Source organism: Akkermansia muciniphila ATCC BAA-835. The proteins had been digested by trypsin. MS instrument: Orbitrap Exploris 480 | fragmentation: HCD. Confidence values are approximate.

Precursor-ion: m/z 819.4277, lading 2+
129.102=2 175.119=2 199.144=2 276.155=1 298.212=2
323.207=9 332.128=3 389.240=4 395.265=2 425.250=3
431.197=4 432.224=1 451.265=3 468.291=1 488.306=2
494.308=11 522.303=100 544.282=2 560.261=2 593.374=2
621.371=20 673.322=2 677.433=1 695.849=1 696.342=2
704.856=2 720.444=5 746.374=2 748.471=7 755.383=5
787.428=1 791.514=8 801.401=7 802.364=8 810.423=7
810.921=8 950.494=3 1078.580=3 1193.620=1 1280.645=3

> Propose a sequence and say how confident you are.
{"KTQSDKYELIAGER": "99%"}

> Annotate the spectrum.
175.119 y1; 432.224 y4; 560.261 b5; 695.849 y12-H2O^2+; 696.342 y12-NH3^2+; 704.856 y12^2+; 746.374 y13-H2O^2+; 755.383 y13^2+; 787.428 y7; 810.423 prec-H2O^2+; 810.921 prec-NH3^2+; 950.494 y8; 1078.580 y9; 1193.620 y10; 1280.645 y11

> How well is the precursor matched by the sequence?
Theoretical m/z = 819.4283, thus error = -0.7 ppm.